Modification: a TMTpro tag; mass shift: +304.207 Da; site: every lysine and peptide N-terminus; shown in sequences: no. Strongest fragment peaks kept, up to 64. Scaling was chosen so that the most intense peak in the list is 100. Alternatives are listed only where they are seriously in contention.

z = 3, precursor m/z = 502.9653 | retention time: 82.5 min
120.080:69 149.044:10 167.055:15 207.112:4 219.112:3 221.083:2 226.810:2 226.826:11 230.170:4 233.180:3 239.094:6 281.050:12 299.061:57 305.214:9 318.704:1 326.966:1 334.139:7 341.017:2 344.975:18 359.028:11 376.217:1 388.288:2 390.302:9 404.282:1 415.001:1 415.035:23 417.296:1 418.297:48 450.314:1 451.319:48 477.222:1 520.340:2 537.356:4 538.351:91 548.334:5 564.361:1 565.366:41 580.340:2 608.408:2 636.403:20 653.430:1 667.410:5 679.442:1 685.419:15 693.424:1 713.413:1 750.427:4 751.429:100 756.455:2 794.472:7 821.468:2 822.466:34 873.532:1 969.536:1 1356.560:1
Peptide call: LFADAFSK (very high)
Modified residues: only the fixed ones
Elemental formula: C59[13C]14H113N11[15N]4O18
Theoretical neutral mass: 1505.8739 Da
Precursor error: +0.1 ppm
Intensity explained: 70%
Backbone bonds with an ion: 7 of 7
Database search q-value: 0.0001
Stretches of unproven order: none
Peaks accounted for: 451.319 (y1) | 538.351 (y2) | 685.419 (y3) | 756.455 (y4) | 418.297 (b1) | 565.366 (b2) | 636.403 (b3) | 751.429 (b4) | 822.466 (b5) | 969.536 (b6) | 520.340 (y2-H2O) | 667.410 (y3-H2O) | 390.302 (a1) | 608.408 (a3) | 794.472 (a5) | 219.112 (int(FA)) | 334.139 (int(FAD)) | 120.080 (Imm-F) | 305.214 (tag ion)

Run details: Cleaved with trypsin. Source instrument: Orbitrap Fusion Lumos.